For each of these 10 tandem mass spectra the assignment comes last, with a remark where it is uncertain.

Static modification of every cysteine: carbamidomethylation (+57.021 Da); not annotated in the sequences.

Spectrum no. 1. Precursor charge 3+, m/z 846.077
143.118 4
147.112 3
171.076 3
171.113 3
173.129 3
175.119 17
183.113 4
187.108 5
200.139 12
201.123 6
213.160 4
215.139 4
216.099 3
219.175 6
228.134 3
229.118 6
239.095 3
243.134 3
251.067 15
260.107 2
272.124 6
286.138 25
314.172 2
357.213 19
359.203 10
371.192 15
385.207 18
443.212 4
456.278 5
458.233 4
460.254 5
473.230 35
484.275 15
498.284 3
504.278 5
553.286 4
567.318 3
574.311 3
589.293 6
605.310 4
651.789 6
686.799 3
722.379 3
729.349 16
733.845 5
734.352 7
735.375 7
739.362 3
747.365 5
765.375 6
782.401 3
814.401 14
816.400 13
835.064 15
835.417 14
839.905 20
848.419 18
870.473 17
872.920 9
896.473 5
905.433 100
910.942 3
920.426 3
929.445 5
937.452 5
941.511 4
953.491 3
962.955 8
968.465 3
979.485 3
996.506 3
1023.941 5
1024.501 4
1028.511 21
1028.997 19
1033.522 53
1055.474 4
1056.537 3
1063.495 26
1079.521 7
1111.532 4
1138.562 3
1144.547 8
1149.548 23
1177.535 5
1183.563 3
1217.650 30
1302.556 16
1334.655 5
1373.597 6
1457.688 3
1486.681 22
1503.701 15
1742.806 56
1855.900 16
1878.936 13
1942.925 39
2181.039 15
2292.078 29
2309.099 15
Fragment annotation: no ion series assigned
What it could be: unknown

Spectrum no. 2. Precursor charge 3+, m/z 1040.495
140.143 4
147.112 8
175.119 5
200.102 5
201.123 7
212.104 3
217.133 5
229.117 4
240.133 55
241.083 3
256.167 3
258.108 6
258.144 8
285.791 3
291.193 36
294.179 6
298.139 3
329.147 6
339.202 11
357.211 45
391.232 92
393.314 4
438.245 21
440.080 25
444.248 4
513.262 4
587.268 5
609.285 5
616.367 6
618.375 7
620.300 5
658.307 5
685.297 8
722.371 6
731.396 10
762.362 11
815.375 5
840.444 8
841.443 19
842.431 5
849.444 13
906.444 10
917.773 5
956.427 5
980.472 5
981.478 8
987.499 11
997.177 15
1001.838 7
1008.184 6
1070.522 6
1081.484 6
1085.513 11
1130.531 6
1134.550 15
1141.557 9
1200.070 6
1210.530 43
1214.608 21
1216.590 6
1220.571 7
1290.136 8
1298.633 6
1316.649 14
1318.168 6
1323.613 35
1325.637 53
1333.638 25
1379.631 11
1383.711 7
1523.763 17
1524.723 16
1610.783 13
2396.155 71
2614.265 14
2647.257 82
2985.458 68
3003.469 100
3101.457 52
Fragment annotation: 147.112 y1+, 240.133 b2-H2O+, 258.144 b2+, 294.179 y2+, 339.202 b3-H2O+, 357.211 b3+, 391.232 y3+, 444.248 b4+, 513.262 b5-H3PO4+, 620.300 y5+, 762.362 y13++, 849.444 y7+, 980.472 y8+, 1070.522 b19++, 1081.484 b9+, 1210.530 y10+, 1298.633 b12-H3PO4+, 1323.613 y11+, 1523.763 y13+, 1610.783 y14+, 2396.155 y21+, 2614.265 b23+
What it could be:
  EKVSS(ph)IDLEIDSLSSLLDDMTKNDPFK (prob. 75%)
  EKVS(ph)SIDLEIDSLSSLLDDMTKNDPFK (prob. 10%)
  anything else (prob. 15%)
The fragments leave the site open.
Organism: Homo sapiens

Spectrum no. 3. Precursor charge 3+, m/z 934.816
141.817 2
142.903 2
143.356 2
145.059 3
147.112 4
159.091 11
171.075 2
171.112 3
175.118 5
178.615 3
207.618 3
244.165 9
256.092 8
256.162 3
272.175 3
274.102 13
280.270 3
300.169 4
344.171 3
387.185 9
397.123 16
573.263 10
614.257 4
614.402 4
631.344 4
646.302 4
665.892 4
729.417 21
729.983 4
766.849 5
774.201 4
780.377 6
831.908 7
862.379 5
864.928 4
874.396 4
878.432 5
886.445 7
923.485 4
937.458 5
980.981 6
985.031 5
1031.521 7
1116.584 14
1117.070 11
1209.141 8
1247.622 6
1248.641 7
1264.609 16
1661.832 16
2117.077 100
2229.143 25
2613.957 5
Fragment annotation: 145.059 b2+, 147.112 y1+, 159.091 Imm-W, 171.112 internal LG, 244.165 y2+, 256.092 b3-H2O+, 272.175 internal LW-CO, 274.102 b3+, 300.169 internal LW, 387.185 b4+, 573.263 b5+, 614.402 y5+, 729.417 y6+, 923.485 y16++, 1264.609 y10+, 1661.832 y14+, 2117.077 y19+
What it could be:
  GSELWLGVDALGLNIYEQN(deam)DRLTPK (prob. 95%)
Formula: C125H196N32O41; Organism: Homo sapiens

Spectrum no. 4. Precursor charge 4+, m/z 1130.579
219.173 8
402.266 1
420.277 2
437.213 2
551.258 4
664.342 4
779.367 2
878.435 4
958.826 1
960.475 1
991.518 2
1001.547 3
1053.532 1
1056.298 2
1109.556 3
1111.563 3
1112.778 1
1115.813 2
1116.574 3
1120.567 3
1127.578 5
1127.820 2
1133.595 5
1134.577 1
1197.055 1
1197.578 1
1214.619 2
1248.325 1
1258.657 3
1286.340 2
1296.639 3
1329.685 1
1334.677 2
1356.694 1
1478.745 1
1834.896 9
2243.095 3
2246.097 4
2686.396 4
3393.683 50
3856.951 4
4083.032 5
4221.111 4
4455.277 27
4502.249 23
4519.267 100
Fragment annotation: no ion series assigned
What it could be: unassigned

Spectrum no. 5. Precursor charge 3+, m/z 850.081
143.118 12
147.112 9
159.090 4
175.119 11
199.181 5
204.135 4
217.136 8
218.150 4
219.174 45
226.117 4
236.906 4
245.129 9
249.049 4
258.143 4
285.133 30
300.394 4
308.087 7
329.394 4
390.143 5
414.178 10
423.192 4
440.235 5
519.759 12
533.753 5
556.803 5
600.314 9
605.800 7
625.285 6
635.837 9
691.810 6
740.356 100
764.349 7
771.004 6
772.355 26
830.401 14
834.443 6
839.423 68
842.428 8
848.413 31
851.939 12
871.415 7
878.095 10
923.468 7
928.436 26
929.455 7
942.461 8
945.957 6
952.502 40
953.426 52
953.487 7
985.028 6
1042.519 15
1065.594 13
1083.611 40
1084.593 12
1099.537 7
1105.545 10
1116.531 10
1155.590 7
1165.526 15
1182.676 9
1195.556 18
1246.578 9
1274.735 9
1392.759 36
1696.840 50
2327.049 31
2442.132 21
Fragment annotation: 147.112 y1+, 159.090 Imm-W, 258.143 y2-H2O+, 423.192 y3+, 600.314 b5+, 625.285 y5+, 772.355 y6+, 830.401 b16-H2O++, 839.423 b16++, 871.415 y7+, 928.436 y8+, 942.461 b9+, 953.487 b18-H2O++, 1105.545 b10+, 1116.531 y10+
What it could be:
  IKWGDAGAE(me)YVVESTGVFTTM(ox)EK (prob. 30%)
  anything else (prob. 70%)

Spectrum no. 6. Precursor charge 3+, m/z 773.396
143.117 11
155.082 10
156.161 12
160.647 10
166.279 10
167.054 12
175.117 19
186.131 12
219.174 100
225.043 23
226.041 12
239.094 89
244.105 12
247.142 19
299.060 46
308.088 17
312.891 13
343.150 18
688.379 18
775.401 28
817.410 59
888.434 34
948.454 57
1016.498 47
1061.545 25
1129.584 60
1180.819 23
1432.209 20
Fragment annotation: 175.117 y1+, 688.379 b6+, 817.410 b7+, 888.434 y8+, 948.454 b8+, 1016.498 y9+, 1061.545 b9+, 1129.584 y10+
What it could be:
  LK(me)SME(me)AEMIQLQEELAAAER (prob. 30%)
  LK(me)SMEAE(me)MIQLQEELAAAER (prob. 5%)
  anything else (prob. 65%)
The fragments leave the site open.

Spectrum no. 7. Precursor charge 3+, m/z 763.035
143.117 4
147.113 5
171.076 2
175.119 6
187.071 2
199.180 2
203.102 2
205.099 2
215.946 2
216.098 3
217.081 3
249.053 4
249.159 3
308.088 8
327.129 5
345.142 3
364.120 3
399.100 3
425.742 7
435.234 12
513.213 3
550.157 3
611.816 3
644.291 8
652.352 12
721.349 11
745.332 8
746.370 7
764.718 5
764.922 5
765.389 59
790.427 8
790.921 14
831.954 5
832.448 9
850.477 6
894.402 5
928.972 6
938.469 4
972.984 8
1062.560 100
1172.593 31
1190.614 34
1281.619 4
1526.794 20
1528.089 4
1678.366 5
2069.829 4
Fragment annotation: 175.119 y1+, 187.071 internal GE, 216.098 a3+, 217.081 internal SE, 327.129 b4-H2O+, 345.142 b4+, 425.742 y7++, 435.234 y3+, 652.352 y11++, 790.427 y13++, 850.477 y7+, 1062.560 y9+, 1190.614 y10+
What it could be:
  GGETSEM(ox)YLIQPDSSVK(me)PYR (prob. 35%)
  anything else (prob. 65%)

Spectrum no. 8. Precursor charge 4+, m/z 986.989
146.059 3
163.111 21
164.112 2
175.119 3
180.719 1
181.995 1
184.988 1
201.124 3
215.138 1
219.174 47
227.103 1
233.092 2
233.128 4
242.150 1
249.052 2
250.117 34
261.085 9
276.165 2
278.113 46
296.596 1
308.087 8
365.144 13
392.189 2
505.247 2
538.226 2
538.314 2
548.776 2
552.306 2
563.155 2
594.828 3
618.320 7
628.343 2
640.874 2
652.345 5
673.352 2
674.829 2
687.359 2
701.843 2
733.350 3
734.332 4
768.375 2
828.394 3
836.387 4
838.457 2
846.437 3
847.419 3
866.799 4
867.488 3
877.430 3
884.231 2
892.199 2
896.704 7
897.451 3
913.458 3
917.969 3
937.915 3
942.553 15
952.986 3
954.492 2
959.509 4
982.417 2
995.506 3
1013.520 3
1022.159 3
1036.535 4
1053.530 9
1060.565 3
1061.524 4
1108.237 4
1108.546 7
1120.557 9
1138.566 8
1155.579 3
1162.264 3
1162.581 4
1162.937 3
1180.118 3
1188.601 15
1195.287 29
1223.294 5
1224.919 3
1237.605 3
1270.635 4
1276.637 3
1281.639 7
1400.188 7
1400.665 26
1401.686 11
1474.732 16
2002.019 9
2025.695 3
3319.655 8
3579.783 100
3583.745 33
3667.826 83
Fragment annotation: 175.119 y1+, 250.117 a2+, 261.085 b2-NH3+, 276.165 y2+, 278.113 b2+, 365.144 b3+, 538.226 internal PYYN, 594.828 y10++, 618.320 y5+, 652.345 y11++, 733.350 y6+, 846.437 y7+, 959.509 y8+, 1060.565 y9+, 1223.294 y32+++, 1474.732 y13+, 2002.019 y18+, 3667.826 y32+
What it could be:
  NYSPYYNTIDDLKDQIVDLTVGNN(deam)KTLLDIDNTR (prob. 80%)
  NYSPYYNTIDDLKDQIVDLTVGN(deam)NKTLLDIDNTR (prob. 5%)
The fragments leave the site open.
Organism: Homo sapiens

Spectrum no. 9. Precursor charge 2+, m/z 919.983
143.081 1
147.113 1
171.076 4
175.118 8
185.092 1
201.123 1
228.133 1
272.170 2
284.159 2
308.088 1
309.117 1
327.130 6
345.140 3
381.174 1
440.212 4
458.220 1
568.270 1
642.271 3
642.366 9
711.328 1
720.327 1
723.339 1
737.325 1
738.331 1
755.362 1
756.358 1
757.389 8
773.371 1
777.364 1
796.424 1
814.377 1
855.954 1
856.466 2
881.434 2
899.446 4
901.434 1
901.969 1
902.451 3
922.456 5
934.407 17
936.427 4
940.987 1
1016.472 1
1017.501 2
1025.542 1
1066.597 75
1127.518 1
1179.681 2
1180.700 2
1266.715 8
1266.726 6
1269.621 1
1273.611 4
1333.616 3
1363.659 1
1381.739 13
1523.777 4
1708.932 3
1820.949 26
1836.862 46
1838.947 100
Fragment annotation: 175.118 y1+, 327.130 b3-H2O+, 345.140 b3+, 440.212 b4-H2O+, 458.220 b4+, 642.271 b6-H2O+, 642.366 y5+, 755.362 b7-H2O+, 757.389 y6+, 773.371 b7+, 796.424 y14-NH3++, 856.466 y7+, 1066.597 y9+, 1179.681 y10+, 1266.715 y11+, 1381.739 y12+, 1838.947 prec+
What it could be:
  ETNLDSLPLVDTHSK(me)R (prob. 85%)
  anything else (prob. 15%)
Formula: C78H131N23O28; Organism: Homo sapiens

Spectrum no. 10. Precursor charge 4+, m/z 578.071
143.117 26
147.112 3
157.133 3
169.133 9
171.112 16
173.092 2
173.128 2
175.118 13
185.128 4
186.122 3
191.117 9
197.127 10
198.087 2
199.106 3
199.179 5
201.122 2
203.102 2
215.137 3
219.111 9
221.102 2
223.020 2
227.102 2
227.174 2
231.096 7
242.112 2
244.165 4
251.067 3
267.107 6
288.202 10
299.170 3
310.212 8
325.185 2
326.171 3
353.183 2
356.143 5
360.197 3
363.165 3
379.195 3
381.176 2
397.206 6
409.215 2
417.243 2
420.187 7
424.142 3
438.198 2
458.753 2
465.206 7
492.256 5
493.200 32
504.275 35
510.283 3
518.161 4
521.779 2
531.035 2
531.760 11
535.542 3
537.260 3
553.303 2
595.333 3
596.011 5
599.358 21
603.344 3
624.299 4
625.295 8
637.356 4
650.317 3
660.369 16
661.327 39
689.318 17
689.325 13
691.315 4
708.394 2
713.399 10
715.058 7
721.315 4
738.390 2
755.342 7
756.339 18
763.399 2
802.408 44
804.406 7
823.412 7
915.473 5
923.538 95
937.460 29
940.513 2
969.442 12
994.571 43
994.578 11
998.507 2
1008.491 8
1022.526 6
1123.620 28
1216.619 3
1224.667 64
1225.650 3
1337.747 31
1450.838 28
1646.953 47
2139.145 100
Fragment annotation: 143.117 a2+, 169.133 internal PV-CO, 171.112 b2+, 175.118 y1+, 197.127 internal PV, 199.106 internal PE-CO, 199.179 internal LL-CO, 203.102 internal TE-CO, 215.137 internal LT, 227.102 internal PE, 227.174 internal LL, 231.096 internal TE, 267.107 internal EH, 310.212 internal PVL, 325.185 internal PLN, 356.143 internal PEE, 360.197 y3+, 379.195 b4-H2O+, 397.206 b4+, 493.200 internal PEEH, 535.542 y19++++, 553.303 y10-H2O++, 595.333 y16+++, 599.358 y5+, 660.369 y12-H2O++, 689.325 internal PEEHPV, 713.399 y6+, 923.538 y8+, 994.578 y9+, 1123.620 y10+, 1224.667 y11+, 1337.747 y12+, 1450.838 y13+, 1646.953 y15+, 2139.145 y19+
What it could be:
  VAPEEHPVLLTEAPLNPK(me)ANR (prob. 85%)
  anything else (prob. 15%)
Formula: C103H169N29O31

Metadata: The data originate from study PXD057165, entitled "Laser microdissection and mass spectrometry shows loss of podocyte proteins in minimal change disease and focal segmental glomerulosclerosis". The sample derives from Homo sapiens. Proteins were cut into peptides with trypsin. The instrument was Q Exactive.